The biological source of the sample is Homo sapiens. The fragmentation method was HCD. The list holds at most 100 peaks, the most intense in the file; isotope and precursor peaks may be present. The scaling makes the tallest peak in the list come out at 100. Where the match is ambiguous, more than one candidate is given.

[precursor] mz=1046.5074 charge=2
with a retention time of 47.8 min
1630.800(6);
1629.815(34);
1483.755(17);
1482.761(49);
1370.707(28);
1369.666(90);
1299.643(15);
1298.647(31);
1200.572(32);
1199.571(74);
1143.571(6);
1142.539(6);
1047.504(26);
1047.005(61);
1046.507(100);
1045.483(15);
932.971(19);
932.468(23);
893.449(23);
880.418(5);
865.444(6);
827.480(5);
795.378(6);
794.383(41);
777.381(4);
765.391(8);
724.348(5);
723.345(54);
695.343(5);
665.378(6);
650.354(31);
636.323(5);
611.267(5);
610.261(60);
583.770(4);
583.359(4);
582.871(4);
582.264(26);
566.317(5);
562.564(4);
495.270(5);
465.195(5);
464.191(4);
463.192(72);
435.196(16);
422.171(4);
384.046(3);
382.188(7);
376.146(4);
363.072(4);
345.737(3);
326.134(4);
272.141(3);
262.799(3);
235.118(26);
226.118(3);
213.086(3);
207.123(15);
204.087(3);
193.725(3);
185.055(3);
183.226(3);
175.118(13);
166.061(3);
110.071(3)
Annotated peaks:
  175.118 y1 +R
  650.354 y5
  765.391 y6 +D
  880.418 y7 +D
  1142.539 y9 +YV
  1199.571 y10 +G
  1298.647 y11 +V
  1369.666 y12 +A
  1482.761 y13 +I
  1629.815 y14 +F
  932.468 y16(2+) +PH
  326.134 b3 +[Acetyl]-GEP
  463.192 b4 +H
  610.261 b5 +F
  723.345 b6 +I
  794.383 b7 +A
  893.449 b8 +V
  435.196 a4
  582.264 a5
  1046.507 parent(2+)
  207.123 int PH-28
  235.118 int PH
  382.188 int PHF
  495.270 int PHFI
  665.378 int PHFIAV
  110.071 immonium H
  611.267 b5+i
  724.348 b6+i
  932.971 y16(2+)+i
  1047.005 parent(2+)+i
  1047.504 parent(2+)+2i
  1200.572 y10+i
  1299.643 y11+i
  1483.755 y13+i
Potential peptides:
1. [Acetyl]-GEPHFIAVGYVDDTQFVR - confident, 99%
Mass error: -2.8 ppm
Bond coverage: 12 of 17
Observed mass: 2091.000 Da
Order not shown by the fragments: G1-E2, Y10-V11, T14-V17